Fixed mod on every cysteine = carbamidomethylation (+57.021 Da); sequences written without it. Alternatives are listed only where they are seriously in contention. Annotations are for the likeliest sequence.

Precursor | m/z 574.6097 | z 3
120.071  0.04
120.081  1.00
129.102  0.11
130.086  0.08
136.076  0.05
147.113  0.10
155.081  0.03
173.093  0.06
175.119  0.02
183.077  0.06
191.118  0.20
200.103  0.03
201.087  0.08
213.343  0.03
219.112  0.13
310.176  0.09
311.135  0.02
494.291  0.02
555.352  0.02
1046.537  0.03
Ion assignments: {"y1": 147.113, "y2": 310.176, "y4": 494.291, "y9": 1046.537, "b2": 219.112, "y1-H2O": 129.102, "y1-NH3": 130.086, "a2": 191.118, "internal-TA-H2O": 155.081, "internal-TA": 173.093, "internal-AE-H2O": 183.077, "internal-AQ": 200.103, "internal-AE": 201.087, "immonium F": 120.081, "immonium Y": 136.076}
Candidate: FAEAQETADQHAIYK (very likely)
PTMs: none
Formula: C76H112N20O26
Calculated monoisotopic mass: 1720.8057 Da
Precursor error: +0.9 ppm
Backbone bonds with an ion: 5 of 14
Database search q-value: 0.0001

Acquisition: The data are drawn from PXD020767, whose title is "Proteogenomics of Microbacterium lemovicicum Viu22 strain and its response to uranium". In terms of species, the sample is from Microbacterium sp. LEw-1055. The sample: strain: Viu22. The enzyme used for digestion was trypsin. These spectra were measured on Q Exactive HF.